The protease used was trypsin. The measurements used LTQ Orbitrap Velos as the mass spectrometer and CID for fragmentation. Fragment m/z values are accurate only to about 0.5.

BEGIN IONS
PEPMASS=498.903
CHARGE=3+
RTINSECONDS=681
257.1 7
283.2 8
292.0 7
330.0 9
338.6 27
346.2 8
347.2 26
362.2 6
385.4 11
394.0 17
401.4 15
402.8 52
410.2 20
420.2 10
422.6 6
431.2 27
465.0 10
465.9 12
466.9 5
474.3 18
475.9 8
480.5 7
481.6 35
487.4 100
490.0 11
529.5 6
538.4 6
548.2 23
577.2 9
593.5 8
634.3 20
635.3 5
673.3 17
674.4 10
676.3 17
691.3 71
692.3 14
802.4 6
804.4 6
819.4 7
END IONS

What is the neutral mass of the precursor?
Result 1493.687 Da; calc: (m/z − 1.00728) × 3.

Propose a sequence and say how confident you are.
YQQQQQGGSQSQK (confidence 99%)

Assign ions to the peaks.
257.1 y2-H2O; 292.0 b2; 346.2 y7 2+; 362.2 y3; 402.8 b6 2+; 410.2 y8 2+; 420.2 b3; 431.2 b7 2+; 474.3 y9 2+; 538.4 y10 2+; 548.2 b4; 577.2 y5; 634.3 y6; 635.3 y6 M+1; 673.3 y7-H2O; 674.4 y7-H2O M+1; 676.3 b5; 691.3 y7; 692.3 y7 M+1; 802.4 y8-NH3; 804.4 b6; 819.4 y8

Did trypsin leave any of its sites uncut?
No missed sites.